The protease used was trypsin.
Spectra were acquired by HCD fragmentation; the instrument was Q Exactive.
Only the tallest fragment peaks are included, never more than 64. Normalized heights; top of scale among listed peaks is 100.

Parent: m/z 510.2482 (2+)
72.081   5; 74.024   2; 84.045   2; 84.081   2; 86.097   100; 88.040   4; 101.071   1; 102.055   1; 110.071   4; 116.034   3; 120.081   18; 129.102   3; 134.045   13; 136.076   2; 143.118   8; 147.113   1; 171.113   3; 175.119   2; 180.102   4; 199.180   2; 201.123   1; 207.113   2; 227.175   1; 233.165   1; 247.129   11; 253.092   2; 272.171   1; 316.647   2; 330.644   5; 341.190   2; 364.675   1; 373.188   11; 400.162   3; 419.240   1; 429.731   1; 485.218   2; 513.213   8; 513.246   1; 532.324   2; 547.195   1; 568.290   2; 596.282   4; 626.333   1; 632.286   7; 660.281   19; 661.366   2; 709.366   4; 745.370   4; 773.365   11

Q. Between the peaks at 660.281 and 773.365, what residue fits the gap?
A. The interval measures 113.084 and matches leucine or isoleucine (L/I), residue mass 113.084.

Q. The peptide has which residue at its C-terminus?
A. Aspartate, i.e. D.

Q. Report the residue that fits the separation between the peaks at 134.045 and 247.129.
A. The distance between the peaks is 113.084, which fits the residue mass of leucine or isoleucine (L/I), 113.084.

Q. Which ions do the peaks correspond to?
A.
L/I immonium 86.097
b5 660.281
F immonium 120.081
y1 134.045
b6 773.365
y2 247.129
b4 513.213
a5 632.286
b5^2+ 330.644
H immonium 110.071
a6 745.370
b6-CH4SO 709.366
D immonium 88.040
b5-CH4SO 596.282
y1-H2O 116.034
internal-DHF 400.162
a4 485.218
internal-DH 253.092
internal-IL-CO 199.180
internal-M(ox)DHF 547.195
internal-IL 227.175
internal-DHFI 513.246
y5-H2O 626.333

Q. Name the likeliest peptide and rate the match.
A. LM(ox)DHFILD (0.95)

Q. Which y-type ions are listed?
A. y1 and y2.

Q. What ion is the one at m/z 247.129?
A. You are looking at y2 at m/z 247.129, which corresponds to the last 2 residues (LD), charge 1+.